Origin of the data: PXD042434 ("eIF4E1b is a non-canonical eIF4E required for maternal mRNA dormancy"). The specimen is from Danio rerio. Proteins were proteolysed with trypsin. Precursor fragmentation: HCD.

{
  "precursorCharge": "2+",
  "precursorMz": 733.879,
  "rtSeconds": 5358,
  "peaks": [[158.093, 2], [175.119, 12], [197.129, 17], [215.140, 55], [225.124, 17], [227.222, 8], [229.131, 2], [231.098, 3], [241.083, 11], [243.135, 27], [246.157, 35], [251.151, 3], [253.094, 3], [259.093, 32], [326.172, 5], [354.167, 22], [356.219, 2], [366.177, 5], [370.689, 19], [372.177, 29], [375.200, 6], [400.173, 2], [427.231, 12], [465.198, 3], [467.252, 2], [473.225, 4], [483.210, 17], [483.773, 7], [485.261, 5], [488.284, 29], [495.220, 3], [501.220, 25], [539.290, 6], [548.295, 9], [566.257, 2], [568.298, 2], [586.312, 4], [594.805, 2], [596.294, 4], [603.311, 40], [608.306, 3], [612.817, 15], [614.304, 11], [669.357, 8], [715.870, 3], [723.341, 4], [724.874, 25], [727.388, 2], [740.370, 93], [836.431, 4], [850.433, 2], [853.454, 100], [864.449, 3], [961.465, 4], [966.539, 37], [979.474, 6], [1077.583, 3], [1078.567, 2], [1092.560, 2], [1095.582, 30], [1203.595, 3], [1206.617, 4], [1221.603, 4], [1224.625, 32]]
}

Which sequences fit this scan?
1. ELEEILHDLEAR: 99%

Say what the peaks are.
853.454 y7, 740.370 y6, 215.140 a2, 603.311 y5, 966.539 y8, 246.157 y2, 259.093 EE internal, 1224.625 y10, 1095.582 y9, 372.177 b3, 488.284 y4, 243.135 b2, 724.874 precursor-H2O^2+, 501.220 b4, 354.167 b3-H2O, 370.689 y6^2+, 225.124 b2-H2O, 483.210 b4-H2O, 612.817 y10^2+, 427.231 y7^2+, 175.119 y1, 241.083 EE-H2O internal, 614.304 b5, 548.295 y9^2+, 669.357 y11^2+, 483.773 y8^2+, 979.474 b8, 375.200 y3, 539.290 y9-H2O^2+, 485.261 LEEI internal, 366.177 LHD internal, 596.294 b5-H2O, 961.465 b8-H2O, 586.312 a5, 1221.603 b10, 1206.617 y10-H2O, 723.341 y6-NH3, 836.431 y7-NH3, 473.225 a4, 864.449 b7, 253.094 HD internal, 495.220 HDLE internal, 1203.595 b10-H2O, 251.151 LH internal, 231.098 EE-CO internal, 356.219 EIL internal, 229.131 y2-NH3, 1092.560 b9, 727.388 b6, 158.093 y1-NH3

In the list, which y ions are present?
y1, y2, y3, y4, y5, y6, y7, y8, y9, y10 and y11.